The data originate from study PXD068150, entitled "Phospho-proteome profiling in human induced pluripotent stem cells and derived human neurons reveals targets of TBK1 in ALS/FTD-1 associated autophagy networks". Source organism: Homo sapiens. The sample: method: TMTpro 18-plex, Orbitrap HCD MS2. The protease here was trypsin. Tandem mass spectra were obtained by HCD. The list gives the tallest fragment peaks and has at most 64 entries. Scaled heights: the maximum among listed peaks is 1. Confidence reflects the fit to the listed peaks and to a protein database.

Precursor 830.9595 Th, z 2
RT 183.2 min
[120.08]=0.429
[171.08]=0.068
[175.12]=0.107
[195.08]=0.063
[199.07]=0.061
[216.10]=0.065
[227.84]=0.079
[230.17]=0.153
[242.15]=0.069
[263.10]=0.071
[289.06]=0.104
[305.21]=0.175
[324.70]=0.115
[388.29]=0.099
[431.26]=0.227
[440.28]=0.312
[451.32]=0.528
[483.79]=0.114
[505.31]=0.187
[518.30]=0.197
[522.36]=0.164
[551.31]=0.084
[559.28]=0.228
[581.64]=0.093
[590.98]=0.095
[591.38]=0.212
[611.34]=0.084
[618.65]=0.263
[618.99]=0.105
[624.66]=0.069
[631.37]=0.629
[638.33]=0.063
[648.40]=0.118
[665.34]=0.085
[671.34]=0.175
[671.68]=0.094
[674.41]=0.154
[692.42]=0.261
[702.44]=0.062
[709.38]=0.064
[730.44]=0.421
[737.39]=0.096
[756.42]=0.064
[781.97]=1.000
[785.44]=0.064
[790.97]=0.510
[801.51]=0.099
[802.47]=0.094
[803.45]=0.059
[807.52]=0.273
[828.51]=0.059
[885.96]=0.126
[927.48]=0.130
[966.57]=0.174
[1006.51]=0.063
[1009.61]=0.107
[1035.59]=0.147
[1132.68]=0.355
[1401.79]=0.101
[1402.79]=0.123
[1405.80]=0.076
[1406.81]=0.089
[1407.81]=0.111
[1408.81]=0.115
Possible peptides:
- (tmtpro)-GS(ph)PIDVLHGLIR	90%
Modifications: a TMTpro tag on the N-terminus and phosphorylation on S2
Theoretical neutral mass: 1659.9034 Da
Error: +0.6 ppm
Intensity explained: 20%
Source protein: Isoform 3 of Protein Wiz (WIZ, O95785-3)
Position in protein: 259-270
Organism: Homo sapiens
Neutral mass: 1659.904 Da
Order not fixed by the main ion series: G1-S2, P3-D5, V6-I11
Matched peaks: y1 175.12; whole tag 305.21; b2-H3PO4 431.26; b5-H3PO4 756.42; precursor-H3PO4++ 781.97; y7 807.52; y10 1132.68